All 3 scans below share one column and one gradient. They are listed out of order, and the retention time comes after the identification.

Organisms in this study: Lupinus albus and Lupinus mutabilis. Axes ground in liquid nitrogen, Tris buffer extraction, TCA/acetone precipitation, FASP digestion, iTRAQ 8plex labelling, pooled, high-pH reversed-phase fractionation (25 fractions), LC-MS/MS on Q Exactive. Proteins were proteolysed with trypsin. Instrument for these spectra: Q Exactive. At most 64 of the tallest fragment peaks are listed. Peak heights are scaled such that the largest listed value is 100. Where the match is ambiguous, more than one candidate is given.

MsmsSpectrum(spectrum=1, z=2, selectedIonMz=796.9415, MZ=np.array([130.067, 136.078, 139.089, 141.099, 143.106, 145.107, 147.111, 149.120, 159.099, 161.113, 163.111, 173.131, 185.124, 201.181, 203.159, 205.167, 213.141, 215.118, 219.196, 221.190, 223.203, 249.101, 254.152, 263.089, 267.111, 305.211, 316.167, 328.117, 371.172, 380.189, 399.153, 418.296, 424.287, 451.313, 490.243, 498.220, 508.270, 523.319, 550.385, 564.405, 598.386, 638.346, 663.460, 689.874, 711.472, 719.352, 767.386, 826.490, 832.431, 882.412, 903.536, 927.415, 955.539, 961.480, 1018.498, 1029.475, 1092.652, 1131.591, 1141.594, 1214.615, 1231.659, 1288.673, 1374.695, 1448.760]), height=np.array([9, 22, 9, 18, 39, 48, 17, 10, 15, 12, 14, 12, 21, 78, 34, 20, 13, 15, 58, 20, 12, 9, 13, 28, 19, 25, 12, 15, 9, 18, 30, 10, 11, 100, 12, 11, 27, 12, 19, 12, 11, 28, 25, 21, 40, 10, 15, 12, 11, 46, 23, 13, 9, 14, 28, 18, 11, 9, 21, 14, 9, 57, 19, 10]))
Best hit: (+304.21)-FADEN(+0.98)FIK(+304.21)
Probability: 99%
Fragment ions: 305.21 is intact tag | 424.29 is a1 | 451.31 is y1 | 523.32 is b2 | 564.41 is y2 | 638.35 is b3 | 711.47 is y3 | 767.39 is b4 | 826.49 is y4 | 882.41 is b5 | 955.54 is y5 | 1029.48 is b6 | 1141.59 is y7
Elution time: 82.8 minutes

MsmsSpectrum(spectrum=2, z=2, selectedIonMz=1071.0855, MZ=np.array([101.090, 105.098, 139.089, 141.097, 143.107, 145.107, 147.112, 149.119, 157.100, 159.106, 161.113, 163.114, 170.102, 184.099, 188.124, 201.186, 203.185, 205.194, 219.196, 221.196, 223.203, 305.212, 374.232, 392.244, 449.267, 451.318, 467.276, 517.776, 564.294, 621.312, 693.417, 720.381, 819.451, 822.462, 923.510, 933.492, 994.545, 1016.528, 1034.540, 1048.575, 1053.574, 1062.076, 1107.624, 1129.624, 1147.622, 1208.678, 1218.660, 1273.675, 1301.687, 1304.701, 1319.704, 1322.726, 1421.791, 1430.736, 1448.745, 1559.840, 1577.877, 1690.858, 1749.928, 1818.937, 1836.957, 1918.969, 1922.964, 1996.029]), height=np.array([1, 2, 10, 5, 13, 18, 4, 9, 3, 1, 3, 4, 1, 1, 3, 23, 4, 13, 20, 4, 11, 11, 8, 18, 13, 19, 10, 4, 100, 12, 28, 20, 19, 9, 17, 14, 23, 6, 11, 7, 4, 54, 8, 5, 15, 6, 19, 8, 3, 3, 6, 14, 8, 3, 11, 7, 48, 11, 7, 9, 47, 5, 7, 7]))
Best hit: (+304.21)-SGN(+0.98)GVVNTLATEGANK(+304.21)
Probability: 99%
Fragment ions: 305.21 is intact tag | 392.24 is b1 | 449.27 is b2 | 451.32 is y1 | 564.29 is b3 | 621.31 is b4 | 693.42 is y4 | 720.38 is b5 | 819.45 is b6 | 822.46 is y5 | 923.51 is y6 | 933.49 is b7 | 994.55 is y7 | 1016.53 is b8-18 | 1034.54 is b8 | 1062.08 is precursor-18^2+ | 1107.62 is y8 | 1129.62 is b9-18 | 1147.62 is b9 | 1208.68 is y9 | 1218.66 is b10 | 1301.69 is b11-18 | 1304.70 is y10-18 | 1319.70 is b11 | 1322.73 is y10 | 1421.79 is y11 | 1430.74 is b12-18 | 1448.75 is b12 | 1577.88 is y13 | 1690.86 is b15 | 1749.93 is y15
Elution time: 66.3 minutes

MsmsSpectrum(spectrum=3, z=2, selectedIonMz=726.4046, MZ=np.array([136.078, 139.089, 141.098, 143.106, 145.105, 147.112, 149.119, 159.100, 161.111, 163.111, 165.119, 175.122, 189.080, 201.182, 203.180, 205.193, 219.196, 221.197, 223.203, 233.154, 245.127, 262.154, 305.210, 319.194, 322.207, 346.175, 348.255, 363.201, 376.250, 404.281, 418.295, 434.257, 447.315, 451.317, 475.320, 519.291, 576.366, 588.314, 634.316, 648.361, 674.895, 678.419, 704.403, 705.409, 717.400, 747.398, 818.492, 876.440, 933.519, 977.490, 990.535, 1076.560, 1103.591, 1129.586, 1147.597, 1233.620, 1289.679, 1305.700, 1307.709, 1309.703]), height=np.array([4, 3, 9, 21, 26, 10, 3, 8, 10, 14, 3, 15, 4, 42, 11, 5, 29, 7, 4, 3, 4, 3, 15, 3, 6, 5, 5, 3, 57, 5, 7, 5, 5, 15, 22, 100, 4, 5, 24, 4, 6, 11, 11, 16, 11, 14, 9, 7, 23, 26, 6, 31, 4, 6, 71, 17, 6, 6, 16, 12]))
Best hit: (+304.21)-AVTELN(+0.98)GVTSR
Probability: 99%
Fragment ions: 175.12 is y1 | 245.13 is y2-17 | 262.15 is y2 | 305.21 is intact tag | 346.18 is y3-17 | 348.26 is a1 | 363.20 is y3 | 376.25 is b1 | 475.32 is b2 | 519.29 is y5 | 576.37 is b3 | 634.32 is y6 | 705.41 is b4 | 717.40 is precursor-18^2+ | 747.40 is y7 | 818.49 is b5 | 876.44 is y8 | 933.52 is b6 | 977.49 is y9 | 990.54 is b7 | 1076.56 is y10
Elution time: 46.1 minutes